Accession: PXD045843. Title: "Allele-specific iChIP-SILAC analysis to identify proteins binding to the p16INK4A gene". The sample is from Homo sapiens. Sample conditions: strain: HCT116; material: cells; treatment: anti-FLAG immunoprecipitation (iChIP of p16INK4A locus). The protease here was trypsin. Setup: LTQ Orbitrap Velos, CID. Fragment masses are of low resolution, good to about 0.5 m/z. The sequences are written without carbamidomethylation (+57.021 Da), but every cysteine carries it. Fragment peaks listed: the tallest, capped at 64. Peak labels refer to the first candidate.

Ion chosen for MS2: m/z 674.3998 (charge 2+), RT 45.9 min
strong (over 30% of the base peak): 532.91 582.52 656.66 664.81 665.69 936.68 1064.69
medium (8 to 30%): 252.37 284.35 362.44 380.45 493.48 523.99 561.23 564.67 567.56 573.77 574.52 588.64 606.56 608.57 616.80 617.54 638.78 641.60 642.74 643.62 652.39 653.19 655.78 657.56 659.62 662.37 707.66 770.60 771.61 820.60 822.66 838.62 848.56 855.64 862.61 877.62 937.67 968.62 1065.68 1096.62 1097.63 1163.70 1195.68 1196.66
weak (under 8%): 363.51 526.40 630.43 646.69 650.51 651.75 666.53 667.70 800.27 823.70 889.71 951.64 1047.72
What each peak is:
| m/z | ion |
|---|---|
| 252.37 | y(2) |
| 284.35 | b(3) |
| 362.44 | y(3)-H2O |
| 380.45 | y(3) |
| 493.48 | y(4) |
| 526.40 | b(5) |
| 532.91 | y(9)++ |
| 582.52 | y(10)++ |
| 588.64 | y(5)-H2O |
| 606.56 | y(5) |
| 665.69 | precursor-H2O++ |
| 707.66 | y(6) |
| 822.66 | y(7) |
| 823.70 | y(7) M+1 |
| 838.62 | b(8)-NH3 |
| 855.64 | b(8) |
| 936.68 | y(8) |
| 937.67 | y(8) M+1 |
| 951.64 | b(9)-NH3 |
| 968.62 | b(9) |
| 1047.72 | y(9)-NH3 |
| 1064.69 | y(9) |
| 1065.68 | y(9) M+1 |
| 1096.62 | b(10) |
| 1097.63 | b(10) M+1 |
| 1163.70 | y(10) |
| 1195.68 | b(11) |
| 1196.66 | b(11) M+1 |
Matches:
1. ALVQNDTLLQVK[Label:13C(6)]: almost certain, 99%
Modifications: a heavy SILAC label on K12
Elemental formula: C53[13C]6H104N16O19
Calculated monoisotopic mass: 1346.7865 Da
Mass error: -1.1 ppm
Matched intensity: 56%
Bond coverage: 10 of 11
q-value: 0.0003
Source protein: Histone H1.10 (H1-10, Q92522)
Location: 95-106
Organism: Homo sapiens
Measured neutral mass: 1346.785 Da